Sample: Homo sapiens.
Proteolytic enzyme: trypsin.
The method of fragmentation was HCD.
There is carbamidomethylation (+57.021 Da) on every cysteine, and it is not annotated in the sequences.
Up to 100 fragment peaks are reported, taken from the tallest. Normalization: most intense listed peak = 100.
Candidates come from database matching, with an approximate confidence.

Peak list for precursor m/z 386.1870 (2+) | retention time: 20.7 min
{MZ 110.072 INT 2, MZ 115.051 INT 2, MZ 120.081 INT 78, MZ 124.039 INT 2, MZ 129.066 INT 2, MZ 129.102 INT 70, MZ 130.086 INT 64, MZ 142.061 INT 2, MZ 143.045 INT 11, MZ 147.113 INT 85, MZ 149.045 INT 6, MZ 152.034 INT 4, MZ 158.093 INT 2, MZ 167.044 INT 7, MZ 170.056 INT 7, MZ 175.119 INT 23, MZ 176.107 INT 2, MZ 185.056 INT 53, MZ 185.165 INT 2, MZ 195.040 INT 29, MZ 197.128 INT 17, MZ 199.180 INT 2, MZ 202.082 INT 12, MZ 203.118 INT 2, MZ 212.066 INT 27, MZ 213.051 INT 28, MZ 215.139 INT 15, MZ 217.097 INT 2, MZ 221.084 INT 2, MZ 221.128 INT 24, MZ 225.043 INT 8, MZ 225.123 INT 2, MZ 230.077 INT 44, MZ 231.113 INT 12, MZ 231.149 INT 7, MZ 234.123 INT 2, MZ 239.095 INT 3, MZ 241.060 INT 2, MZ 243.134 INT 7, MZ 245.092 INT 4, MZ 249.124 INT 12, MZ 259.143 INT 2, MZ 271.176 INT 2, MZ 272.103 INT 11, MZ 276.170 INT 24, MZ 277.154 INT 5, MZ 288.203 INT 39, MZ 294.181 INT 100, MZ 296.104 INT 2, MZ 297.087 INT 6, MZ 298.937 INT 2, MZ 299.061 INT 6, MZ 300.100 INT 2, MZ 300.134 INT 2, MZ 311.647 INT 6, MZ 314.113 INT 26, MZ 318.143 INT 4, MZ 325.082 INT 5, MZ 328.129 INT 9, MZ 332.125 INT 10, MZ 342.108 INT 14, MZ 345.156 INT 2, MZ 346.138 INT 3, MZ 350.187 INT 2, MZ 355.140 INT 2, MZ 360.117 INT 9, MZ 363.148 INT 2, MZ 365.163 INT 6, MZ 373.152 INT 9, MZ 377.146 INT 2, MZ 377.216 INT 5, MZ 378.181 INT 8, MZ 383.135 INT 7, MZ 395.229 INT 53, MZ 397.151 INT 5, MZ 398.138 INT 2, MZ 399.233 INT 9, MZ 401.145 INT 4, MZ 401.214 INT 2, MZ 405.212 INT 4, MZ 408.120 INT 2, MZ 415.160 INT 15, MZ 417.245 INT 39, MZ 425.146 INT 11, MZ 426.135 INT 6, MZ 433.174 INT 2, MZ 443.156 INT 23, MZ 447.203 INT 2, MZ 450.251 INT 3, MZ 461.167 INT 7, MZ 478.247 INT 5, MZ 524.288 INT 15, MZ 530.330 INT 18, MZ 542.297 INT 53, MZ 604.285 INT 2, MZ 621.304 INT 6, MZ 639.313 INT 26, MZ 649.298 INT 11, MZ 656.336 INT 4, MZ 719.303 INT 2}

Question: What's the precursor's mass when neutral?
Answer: 770.359 Da. Working: subtract the proton mass 1.00728 from the m/z, then multiply by 2.

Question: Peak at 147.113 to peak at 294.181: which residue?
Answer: Measured gap 147.068 versus residue mass 147.068: a match to phenylalanine (F).

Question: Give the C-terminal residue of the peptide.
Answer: K = lysine.

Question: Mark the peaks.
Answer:
| m/z | ion |
|---|---|
| 120.08 | immonium F |
| 129.10 | y1-H2O |
| 130.09 | y1-NH3 |
| 147.11 | y1 |
| 202.08 | a2 |
| 212.07 | b2-H2O |
| 213.05 | b2-NH3 |
| 221.13 | internal-FT-CO |
| 230.08 | b2 |
| 231.11 | internal-FT-H2O |
| 249.12 | internal-FT |
| 276.17 | y2-H2O |
| 277.15 | y2-NH3 |
| 294.18 | y2 |
| 360.12 | b3-NH3 |
| 377.15 | b3 |
| 377.22 | y3-H2O |
| 395.23 | y3 |
| 461.17 | b4-NH3 |
| 524.29 | y4-H2O |
| 542.30 | y4 |
| 639.31 | y5-NH3 |
| 656.34 | y5 |

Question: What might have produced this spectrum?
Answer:
1) DNFTFK 99%

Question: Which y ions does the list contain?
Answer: y1, y2, y3, y4 and y5.

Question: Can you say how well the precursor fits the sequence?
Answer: Theoretical m/z = 386.1872, thus error = -0.6 ppm.

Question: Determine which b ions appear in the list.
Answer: b2 and b3.